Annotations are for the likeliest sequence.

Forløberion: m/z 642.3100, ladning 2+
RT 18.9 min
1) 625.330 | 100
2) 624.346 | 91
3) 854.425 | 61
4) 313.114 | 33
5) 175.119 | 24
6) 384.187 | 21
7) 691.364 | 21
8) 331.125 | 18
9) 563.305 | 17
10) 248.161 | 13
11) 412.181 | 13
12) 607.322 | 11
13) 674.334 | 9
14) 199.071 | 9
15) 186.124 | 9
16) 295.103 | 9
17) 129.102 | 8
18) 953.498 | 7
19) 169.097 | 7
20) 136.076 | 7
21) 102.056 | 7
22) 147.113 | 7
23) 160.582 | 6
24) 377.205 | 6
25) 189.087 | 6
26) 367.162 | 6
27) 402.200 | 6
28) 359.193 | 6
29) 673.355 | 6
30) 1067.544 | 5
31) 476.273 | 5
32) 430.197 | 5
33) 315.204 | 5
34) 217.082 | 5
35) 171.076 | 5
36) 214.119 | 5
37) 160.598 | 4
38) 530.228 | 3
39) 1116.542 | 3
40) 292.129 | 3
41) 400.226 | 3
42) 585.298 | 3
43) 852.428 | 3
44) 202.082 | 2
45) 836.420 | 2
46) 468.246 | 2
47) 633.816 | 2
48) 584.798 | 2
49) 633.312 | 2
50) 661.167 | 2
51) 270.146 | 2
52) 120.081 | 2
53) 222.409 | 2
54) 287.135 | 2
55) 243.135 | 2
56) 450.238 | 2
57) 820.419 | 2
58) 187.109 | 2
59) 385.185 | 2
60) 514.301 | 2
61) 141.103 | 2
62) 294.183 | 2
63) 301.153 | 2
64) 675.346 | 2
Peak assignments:
y1 +K	147.113
y2 +T	248.161
y3 +E	377.205
y4 +V	476.273
y5 +S	563.305
y6 +Q	691.364
y7 +Y	854.425
y8 +V	953.498
y9 +N	1067.544
b2 +ES	217.082
b3 +N	331.125
b4 +V	430.197
y1-H2O	129.102
y3-H2O	359.193
y6-H2O	673.355
y6-NH3	674.334
y7-H2O	836.420
y8-H2O^2	468.246
b2-H2O	199.071
b3-H2O	313.114
b4-H2O	412.181
a1	102.056
a2	189.087
a4	402.200
prec-H2O^2	633.312
SV-H2O internal	169.097
NV-CO internal	186.124
SV internal	187.109
SN internal	202.082
NV internal	214.119
YQ internal	292.129
SNV internal	301.153
imm(Y)	136.076
prec-H2O^2 isotope	633.816
Ranked matches:
1) ESNVYQSVETK 0.99
Modified residues: none; Elemental formula: C54H86N14O22; Calculated monoisotopic mass: 1282.6041 Da; Mass error: +1.0 ppm; Intensity explained: 50%; Cleavages seen: 9 of 10; Protein match: Tumor protein D54 (PSYICH_LOCUS259, A0A9P0CBI6); Protein positions: 210-220; Species: Psylliodes chrysocephalus; Neutral mass: 1282.605 Da; Residues the ladder does not order: E1-S2

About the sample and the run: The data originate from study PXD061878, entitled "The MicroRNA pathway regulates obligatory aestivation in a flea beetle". The sample analysed here came from Psylliodes chrysocephalus. The sample was digested using trypsin. The measurements used Q Exactive as the mass spectrometer and HCD for fragmentation.